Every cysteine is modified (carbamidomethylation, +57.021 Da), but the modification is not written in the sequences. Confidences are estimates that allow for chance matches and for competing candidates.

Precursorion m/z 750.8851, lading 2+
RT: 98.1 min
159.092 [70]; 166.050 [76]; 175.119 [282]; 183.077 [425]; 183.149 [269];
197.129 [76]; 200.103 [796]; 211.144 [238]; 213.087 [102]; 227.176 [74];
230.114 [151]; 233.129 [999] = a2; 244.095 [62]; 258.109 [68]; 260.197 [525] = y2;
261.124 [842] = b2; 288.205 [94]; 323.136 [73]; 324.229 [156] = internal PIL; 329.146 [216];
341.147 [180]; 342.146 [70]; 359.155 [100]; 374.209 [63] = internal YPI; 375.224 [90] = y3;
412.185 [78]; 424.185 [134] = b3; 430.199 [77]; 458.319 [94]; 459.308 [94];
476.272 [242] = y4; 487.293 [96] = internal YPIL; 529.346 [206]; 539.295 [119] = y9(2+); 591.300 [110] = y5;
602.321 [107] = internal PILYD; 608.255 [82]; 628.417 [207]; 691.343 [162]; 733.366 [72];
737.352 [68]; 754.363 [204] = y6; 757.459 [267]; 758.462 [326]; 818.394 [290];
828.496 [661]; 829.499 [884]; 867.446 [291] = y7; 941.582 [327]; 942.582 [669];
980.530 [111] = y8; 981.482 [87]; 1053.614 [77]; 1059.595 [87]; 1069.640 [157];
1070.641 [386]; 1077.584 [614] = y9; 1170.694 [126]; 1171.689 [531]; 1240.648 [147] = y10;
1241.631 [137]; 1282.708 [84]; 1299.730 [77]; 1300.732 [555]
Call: YPYPILYDTDLK [99%]
Monoisotopic mass: 1499.7548 Da
Precursor error: +0.6 ppm
Share of listed intensity explained: 32%
Backbone bonds with an ion: 9 of 11
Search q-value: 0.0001
Measured neutral mass: 1499.756 Da
Looks chimeric with: AQETQLAEVAAVLR (2+, m/z 749.92): y1 175.119, b2 200.103, y2 288.205, b3 329.146, y5 529.346, y6 628.417, y7 757.459, y8 828.496, y9 941.582, y10 1069.640, y12 1299.730

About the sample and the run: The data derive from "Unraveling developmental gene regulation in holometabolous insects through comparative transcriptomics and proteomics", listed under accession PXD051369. Sample from Bombyx mori. Conditions of this sample: material: whole animal; time: egg, freshly laid (white); stage: egg. Peptides were produced with trypsin as the protease. Spectra were recorded on Orbitrap Exploris 480 using HCD fragmentation.